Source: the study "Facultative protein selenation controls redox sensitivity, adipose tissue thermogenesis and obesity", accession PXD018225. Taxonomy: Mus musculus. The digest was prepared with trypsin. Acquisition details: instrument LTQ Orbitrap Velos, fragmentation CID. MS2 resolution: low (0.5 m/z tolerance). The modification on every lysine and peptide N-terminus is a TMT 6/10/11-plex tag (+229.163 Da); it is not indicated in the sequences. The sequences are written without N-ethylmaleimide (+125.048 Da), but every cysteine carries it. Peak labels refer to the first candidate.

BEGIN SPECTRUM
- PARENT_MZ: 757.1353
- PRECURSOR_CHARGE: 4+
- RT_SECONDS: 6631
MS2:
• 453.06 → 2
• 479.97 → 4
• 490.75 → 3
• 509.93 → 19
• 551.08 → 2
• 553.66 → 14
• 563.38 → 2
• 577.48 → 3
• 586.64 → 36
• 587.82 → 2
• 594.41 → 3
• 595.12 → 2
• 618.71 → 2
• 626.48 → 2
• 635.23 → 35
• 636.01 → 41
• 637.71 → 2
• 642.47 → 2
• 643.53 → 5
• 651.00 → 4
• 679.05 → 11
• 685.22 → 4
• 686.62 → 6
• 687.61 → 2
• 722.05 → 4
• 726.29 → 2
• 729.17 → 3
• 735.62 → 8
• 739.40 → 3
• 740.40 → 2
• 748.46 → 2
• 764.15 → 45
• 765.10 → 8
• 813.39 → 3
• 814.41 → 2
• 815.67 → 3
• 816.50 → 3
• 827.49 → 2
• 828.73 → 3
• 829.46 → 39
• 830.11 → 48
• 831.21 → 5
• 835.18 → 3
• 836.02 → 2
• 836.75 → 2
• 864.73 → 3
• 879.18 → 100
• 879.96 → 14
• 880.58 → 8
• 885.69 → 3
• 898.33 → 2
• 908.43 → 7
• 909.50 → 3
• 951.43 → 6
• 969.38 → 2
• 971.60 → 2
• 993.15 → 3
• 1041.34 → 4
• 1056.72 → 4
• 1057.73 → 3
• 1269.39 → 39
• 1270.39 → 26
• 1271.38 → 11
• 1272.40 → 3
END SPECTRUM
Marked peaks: 563.38 -> y4, 726.29 -> y5 +Y, 813.39 -> y6 +S, 1041.34 -> y7 +C, 586.64 -> y8++ +M, 1269.39 -> y9 +P, 635.23 -> y9++, 679.05 -> b8++, 764.15 -> b10++ +LG, 829.46 -> b11++ +M, 879.18 -> b12++ +V, 993.15 -> b14++ +PM, 1270.39 -> y9 isotope
Proposed peptide: EEIKPVMALGMVPMCSYQMER - near certain
Modified residues: only the fixed ones; Molecular formula: C126[13C]8H219N29[15N]2O37S5; Monoisotopic mass: 3024.5021 Da; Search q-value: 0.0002; Species: Mus musculus; Stretches of unproven order: E1-A8, L9-G10, Q18-R21